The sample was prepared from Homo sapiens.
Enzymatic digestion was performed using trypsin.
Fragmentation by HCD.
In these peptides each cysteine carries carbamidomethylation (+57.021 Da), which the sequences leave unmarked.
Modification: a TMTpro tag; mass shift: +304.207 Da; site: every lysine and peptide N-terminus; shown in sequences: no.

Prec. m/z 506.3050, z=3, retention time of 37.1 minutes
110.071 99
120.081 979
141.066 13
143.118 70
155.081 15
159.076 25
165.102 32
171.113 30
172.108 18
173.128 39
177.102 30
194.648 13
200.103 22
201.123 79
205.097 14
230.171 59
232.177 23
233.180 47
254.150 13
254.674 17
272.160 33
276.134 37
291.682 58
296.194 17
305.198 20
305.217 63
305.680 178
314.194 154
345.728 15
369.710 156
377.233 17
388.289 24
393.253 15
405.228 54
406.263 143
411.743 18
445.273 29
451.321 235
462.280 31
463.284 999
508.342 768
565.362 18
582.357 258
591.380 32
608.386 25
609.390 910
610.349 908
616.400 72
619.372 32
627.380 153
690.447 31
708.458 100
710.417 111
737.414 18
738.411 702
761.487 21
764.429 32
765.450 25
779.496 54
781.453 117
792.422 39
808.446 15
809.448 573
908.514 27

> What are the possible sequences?
1. TGFQAVTGK - near certain

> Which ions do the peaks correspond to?
463.284 b2 | 120.081 imm F | 609.390 y3 | 610.349 b3 | 508.342 y2 | 738.411 b4 | 809.448 b5 | 582.357 a3 | 451.321 y1 | 406.263 b1 | 781.453 a5 | 710.417 a4 | 708.458 y4 | 201.123 int(VT) | 143.118 int(AV-CO) | 305.217 intact tag | 779.496 y5 | 173.128 int(VT-CO) | 792.422 b5-NH3 | 276.134 int(FQ) | 272.160 int(AVT) | 591.380 y3-H2O | 690.447 y4-H2O | 177.102 int(GF-CO) | 171.113 int(AV) | 445.273 b2-H2O | 908.514 b6 | 159.076 int(TG) | 200.103 int(QA) | 761.487 y5-H2O | 305.198 y3++ | 172.108 int(QA-CO) | 254.674 y2++ | 296.194 y3-H2O++ | 345.728 y4-H2O++ | 205.097 int(GF) | 141.066 int(TG-H2O) | 254.150 int(AVT-H2O)

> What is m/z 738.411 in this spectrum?
The peak at m/z 738.411 belongs to b4, i.e. the first 4 residues (TGFQ), charge 1+.

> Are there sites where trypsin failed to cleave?
None were missed.